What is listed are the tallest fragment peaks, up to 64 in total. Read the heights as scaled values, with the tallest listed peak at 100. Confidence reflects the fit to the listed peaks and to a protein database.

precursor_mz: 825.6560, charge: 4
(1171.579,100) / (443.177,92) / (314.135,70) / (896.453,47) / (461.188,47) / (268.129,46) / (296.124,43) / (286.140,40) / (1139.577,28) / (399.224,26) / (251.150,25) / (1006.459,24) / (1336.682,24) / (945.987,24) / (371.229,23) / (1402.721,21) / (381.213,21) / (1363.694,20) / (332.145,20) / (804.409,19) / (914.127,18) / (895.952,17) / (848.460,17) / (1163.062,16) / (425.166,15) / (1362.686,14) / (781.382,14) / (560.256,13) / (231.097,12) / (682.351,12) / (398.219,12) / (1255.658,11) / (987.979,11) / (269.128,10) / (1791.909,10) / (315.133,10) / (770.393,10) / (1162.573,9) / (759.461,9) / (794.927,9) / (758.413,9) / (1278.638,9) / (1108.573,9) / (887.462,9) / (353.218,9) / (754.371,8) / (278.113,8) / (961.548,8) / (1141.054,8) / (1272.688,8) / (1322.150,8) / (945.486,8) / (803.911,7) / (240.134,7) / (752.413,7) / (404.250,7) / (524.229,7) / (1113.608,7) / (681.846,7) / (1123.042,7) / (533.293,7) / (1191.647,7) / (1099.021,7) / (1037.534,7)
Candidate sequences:
1) [+42.0106]-STTEVPSTLPGNVSLADHDPAM[+15.9949]FDLIEKEK (prob. 90%)
Molecular formula: C143H227N35O52S
Monoisotopic mass: 3298.5915 Da
Mass error: +1.0 ppm
Cleavages seen: 13 of 29
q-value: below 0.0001
Taxon: Ectocarpus siliculosus
Peaks accounted for: 231.097 = b2; 268.129 = internal PST-H2O; 286.140 = internal PST; 314.135 = b3-H2O; 332.145 = b3; 371.229 = y6-H2O(2+); 399.224 = internal PSTL; 404.250 = y3; 443.177 = b4-H2O; 461.188 = b4; 533.293 = y4; 560.256 = b5; 759.461 = y6; 781.382 = y21(3+); 914.127 = y25(3+); 987.979 = y17(2+); 1123.042 = y20(2+); 1139.577 = y21-CH4SO(2+); 1162.573 = y21-H2O(2+); 1163.062 = y21-NH3(2+); 1171.579 = y21(2+); 1272.688 = y11-CH4SO; 1278.638 = y23(2+); 1322.150 = y24(2+); 1336.682 = y11

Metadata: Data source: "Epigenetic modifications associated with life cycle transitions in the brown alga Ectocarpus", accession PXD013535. The analysed material came from Ectocarpus siliculosus. Protease used: trypsin. Data were collected with HCD fragmentation on Q Exactive HF-X.